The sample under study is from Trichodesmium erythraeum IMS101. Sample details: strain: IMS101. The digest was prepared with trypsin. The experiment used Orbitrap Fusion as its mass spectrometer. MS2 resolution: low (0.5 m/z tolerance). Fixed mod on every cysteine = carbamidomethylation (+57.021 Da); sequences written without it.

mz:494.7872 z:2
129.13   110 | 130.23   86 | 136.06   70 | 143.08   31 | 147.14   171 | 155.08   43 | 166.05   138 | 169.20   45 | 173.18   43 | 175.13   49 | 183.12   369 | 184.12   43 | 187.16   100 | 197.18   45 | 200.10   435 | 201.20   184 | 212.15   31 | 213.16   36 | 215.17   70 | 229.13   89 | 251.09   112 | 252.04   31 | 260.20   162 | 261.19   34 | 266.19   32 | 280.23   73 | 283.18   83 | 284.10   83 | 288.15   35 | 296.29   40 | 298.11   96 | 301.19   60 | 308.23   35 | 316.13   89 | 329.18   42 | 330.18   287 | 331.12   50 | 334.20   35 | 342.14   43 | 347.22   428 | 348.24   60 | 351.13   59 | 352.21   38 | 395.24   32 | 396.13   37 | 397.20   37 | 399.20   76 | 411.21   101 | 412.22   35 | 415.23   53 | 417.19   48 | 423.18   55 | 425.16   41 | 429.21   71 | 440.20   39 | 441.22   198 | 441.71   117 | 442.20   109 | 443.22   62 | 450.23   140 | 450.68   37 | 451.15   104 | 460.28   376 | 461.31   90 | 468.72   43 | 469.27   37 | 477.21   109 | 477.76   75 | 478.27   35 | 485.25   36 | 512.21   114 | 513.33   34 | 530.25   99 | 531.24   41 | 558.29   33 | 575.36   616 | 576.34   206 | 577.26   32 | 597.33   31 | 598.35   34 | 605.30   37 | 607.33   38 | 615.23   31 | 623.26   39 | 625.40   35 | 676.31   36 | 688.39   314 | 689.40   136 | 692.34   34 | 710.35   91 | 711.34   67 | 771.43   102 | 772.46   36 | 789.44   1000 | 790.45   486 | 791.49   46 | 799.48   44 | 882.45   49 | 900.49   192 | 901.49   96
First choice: AQTIDLSLK
Chance of being right: 0.99
Chemical formula: C43H77N11O15; Precursor mass error: -0.2 ppm; Intensity explained: 58%; Backbone bonds with an ion: 7 of 8; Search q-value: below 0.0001; Protein match: Uncharacterized protein (Tery_1809, Q114K8); Species: Trichodesmium erythraeum; Order taken from the database: A1-Q2
Assigned peaks: 789.44 (y7) | 575.36 (y5) | 790.45 (y7 13C) | 200.10 (b2) | 347.22 (y3) | 460.28 (y4) | 183.12 (b2-NH3) | 688.39 (y6) | 330.18 (y3-NH3) | 576.34 (y5 13C) | 900.49 (y8-NH3) | 147.14 (y1) | 260.20 (y2) | 689.40 (y6 13C) | 512.21 (b5-NH3) | 129.13 (y1-H2O) | 771.43 (y7-H2O) | 901.49 (y8-NH3 13C) | 461.31 (y4 13C) | 284.10 (b3-NH3) | 283.18 (b3-H2O) | 301.19 (b3) | 329.18 (y3-H2O) | 396.13 (b4-H2O) | 625.40 (b6-NH3) | 513.33 (b5-NH3 13C) | 558.29 (y5-NH3)